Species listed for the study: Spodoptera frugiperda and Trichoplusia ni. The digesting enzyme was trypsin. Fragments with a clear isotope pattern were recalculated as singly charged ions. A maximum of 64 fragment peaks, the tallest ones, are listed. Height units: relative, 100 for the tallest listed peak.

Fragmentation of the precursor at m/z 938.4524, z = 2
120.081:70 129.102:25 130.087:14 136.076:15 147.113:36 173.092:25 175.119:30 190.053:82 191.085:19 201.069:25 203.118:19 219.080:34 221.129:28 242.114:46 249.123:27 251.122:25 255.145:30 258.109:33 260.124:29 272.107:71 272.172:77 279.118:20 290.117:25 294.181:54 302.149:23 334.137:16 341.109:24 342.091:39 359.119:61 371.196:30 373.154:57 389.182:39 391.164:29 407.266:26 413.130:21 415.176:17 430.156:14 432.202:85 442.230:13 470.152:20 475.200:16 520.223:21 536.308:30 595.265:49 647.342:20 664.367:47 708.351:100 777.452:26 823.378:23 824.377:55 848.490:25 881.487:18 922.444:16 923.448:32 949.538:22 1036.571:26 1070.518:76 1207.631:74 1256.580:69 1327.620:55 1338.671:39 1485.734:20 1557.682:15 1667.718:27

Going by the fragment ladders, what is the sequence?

Precursor m/z = 938.4524, charge = 2+, neutral mass = 1874.890 Da.

y ladder, starting at 19.018 for water plus a proton, read from the C-terminus:
y1 147.113: +128.095 = K
y2 294.181: +147.068 = F
y3 407.266: +113.085 = L/I
y4 536.308: +129.042 = E
y5 664.367: +128.059 = Q
y6 777.452: +113.085 = L/I
y7 848.490: +71.038 = A
y8 949.538: +101.048 = T
y9 1036.571: +87.033 = S
y11 1207.631: +171.060 = possibly G + N
y12 1338.671: +131.040 = M
y13 1485.734: +147.063 = F
Last y ion to whole peptide (MH+): 390.16 = a gap of unknown composition

Start at 1.007 (a proton) and follow the b series from the N-terminus:
b2 219.080: +218.073 = possibly A + M(+15.99), or M + S
b3 290.117: +71.037 = A
b4 391.164: +101.047 = T

Result: [218.073 Da]ATFM[171.060 Da]STALQELFK, incomplete where a mass is shown. Leu and Ile weigh the same, so both are written L.

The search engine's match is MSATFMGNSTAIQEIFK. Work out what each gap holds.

The gap of 218.073 is MS, calculated 218.073.
The gap of 171.060 is GN, calculated 171.064.
Whole peptide: calculated 1874.891 Da, measured 1874.890.

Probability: 99%
Annotated peaks: imm(F) at 120.081, y1-H2O at 129.102, y1-NH3 at 130.087, y1 at 147.113, a2 at 191.085, b2-H2O at 201.069, b2 at 219.080, internal SAT-H2O at 242.114, internal SAT at 260.124, b3-H2O at 272.107, b3 at 290.117, y2 at 294.181, b4-H2O at 373.154, b4 at 391.164, y3 at 407.266, internal AIQE at 442.230, b5-H2O at 520.223, y4 at 536.308, y5-NH3 at 647.342, y5 at 664.367, y6 at 777.452, y7 at 848.490, y8 at 949.538, y9 at 1036.571, y11 at 1207.631, y12 at 1338.671, y13 at 1485.734